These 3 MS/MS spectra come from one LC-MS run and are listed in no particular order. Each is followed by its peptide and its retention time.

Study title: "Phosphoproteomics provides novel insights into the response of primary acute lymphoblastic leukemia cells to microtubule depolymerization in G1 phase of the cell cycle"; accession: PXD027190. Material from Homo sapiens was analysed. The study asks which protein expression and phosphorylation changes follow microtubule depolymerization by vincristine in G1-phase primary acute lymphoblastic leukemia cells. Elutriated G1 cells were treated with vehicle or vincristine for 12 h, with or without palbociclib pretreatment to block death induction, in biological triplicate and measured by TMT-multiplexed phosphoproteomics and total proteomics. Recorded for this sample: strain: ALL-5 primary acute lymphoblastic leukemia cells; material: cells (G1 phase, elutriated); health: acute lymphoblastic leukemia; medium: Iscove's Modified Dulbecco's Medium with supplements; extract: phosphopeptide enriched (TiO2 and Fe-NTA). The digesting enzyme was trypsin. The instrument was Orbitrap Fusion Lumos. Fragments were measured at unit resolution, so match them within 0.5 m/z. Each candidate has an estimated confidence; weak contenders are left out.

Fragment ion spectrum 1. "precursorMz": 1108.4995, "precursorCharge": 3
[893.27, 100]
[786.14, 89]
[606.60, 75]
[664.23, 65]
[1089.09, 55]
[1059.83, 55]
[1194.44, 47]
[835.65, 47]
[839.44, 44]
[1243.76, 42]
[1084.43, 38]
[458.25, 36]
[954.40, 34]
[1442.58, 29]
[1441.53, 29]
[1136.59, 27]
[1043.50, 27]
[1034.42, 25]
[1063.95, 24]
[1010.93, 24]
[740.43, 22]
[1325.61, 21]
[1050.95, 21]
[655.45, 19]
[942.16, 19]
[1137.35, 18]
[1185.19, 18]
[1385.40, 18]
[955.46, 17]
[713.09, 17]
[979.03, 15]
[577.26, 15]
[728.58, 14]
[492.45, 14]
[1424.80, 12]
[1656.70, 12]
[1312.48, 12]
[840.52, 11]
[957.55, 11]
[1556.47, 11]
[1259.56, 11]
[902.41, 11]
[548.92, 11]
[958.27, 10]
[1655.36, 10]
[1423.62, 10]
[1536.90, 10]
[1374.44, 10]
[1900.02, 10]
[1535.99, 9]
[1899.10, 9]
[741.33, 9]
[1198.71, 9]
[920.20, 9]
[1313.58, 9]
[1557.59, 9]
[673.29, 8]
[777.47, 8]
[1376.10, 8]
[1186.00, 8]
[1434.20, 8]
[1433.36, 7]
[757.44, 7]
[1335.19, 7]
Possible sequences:
1. [TMT6plex]-LDVK[TMT6plex]S[Phospho]IDDEDVDENEDDVYGNSSGR	confident
Ion assignments: 577.26: y6; 740.43: y7; 839.44: y8; 954.40: y9; 1312.48: y12; 1441.53: y13; 1556.47: y14; 1433.36: y23^2; 458.25: b2; 655.45: b7^2; 713.09: b8^2; 777.47: b9^2; 942.16: b12^2; 1063.95: b14^2; 1374.44: b19^2; 1335.19: y22-H3PO4^2; 492.45: b5-H3PO4^2; 548.92: b6-H3PO4^2; 606.60: b7-H3PO4^2; 664.23: b8-H3PO4^2; 728.58: b9-H3PO4^2; 786.14: b10-H3PO4^2; 835.65: b11-H3PO4^2; 893.27: b12-H3PO4^2; 957.55: b13-H3PO4^2; 1136.59: b16-H3PO4^2; 1194.44: b17-H3PO4^2; 1243.76: b18-H3PO4^2; 1325.61: b19-H3PO4^2; 1424.80: b8 or y23-H2O^2; 741.33: y7 M+1; 840.52: y8 M+1; 955.46: y9 M+1; 1313.58: y12 M+1; 1557.59: y14 M+1
tR = 28.7 min

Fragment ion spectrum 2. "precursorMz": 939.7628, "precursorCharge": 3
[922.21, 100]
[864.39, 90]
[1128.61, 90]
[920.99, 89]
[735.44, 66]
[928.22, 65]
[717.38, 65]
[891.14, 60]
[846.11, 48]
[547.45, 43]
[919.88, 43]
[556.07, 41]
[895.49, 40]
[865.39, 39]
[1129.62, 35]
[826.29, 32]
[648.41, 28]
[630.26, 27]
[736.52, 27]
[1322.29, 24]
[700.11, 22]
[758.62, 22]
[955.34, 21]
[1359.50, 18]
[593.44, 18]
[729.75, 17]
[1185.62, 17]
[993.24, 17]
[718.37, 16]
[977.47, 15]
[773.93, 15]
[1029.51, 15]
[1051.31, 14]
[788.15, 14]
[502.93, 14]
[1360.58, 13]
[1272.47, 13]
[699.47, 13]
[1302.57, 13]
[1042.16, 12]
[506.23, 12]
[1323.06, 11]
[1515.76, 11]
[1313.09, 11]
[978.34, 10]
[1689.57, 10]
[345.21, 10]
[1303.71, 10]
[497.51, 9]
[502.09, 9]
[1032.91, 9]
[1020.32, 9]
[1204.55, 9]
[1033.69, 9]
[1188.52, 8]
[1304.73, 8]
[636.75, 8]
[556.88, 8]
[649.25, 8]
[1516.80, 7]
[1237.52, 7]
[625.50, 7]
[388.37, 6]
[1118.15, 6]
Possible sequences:
1. [TMT6plex]-SANQSPQSVGSSGVDS[Phospho]GVESTSDGLR	confident
Ion assignments: 345.21: y3; 547.45: y5; 648.41: y6; 735.44: y7; 864.39: y8; 1020.32: y10; 1302.57: y12; 729.75: y14^2; 1689.57: y17; 1051.31: y21^2; 388.37: b2; 630.26: b4; 717.38: b5; 1029.51: b8; 1128.61: b9; 1185.62: b10; 593.44: b10^2; 1272.47: b11; 1359.50: b12; 1515.76: b14; 758.62: b14^2; 928.22: b17^2; 977.47: b18^2; 1237.52: b23^2; 1322.29: b25^2; 1204.55: y12-H3PO4; 699.47: b5-H2O; 700.11: b13-H2O^2; 993.24: b19-H3PO4^2; 1032.91: b19-H2O^2; 1188.52: b23-H3PO4^2; 1313.09: b25-H2O^2; 1042.16: b19^2 or y21-H2O^2; 649.25: y6 M+1; 718.37: b5 M+1; 736.52: y7 M+1; 865.39: y8 M+1; 1129.62: b9 M+1; 1303.71: y12 M+1; 1360.58: b12 M+1; 1516.80: b14 M+1
tR = 22.5 min

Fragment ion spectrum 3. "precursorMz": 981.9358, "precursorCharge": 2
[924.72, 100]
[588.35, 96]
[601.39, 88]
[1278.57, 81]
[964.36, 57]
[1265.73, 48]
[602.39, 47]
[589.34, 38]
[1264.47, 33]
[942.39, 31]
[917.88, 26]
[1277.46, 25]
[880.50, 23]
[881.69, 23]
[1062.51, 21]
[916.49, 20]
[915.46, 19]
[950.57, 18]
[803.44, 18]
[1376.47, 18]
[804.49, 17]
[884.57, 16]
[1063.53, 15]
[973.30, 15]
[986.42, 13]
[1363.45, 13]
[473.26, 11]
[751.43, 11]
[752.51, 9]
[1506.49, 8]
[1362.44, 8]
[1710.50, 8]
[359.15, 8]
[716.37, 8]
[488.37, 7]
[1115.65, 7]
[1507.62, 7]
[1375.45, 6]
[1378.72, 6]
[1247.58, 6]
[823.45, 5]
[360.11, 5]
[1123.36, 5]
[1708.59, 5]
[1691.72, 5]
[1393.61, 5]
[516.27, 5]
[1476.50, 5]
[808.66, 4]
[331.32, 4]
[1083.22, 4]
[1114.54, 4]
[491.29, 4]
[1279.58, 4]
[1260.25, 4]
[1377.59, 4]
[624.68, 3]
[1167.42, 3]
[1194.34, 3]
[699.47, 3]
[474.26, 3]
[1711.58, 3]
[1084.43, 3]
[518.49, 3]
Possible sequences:
1. [TMT6plex]-ENDYES[Phospho]ISDLQQGR	confident
Ion assignments: 488.37: y4; 601.39: y5; 716.37: y6; 803.44: y7; 916.49: y8; 359.15: b1; 473.26: b2; 588.35: b3; 751.43: b4; 880.50: b5; 1247.58: b8; 1362.44: b9; 699.47: y6-NH3; 1114.54: y10-H3PO4; 1062.51: b7-H3PO4; 1264.47: b9-H3PO4; 331.32: a1; 973.30: parent-H2O^2; 474.26: b2 M+1; 589.34: b3 M+1; 1063.53: b7-H3PO4 M+1
tR = 24.7 min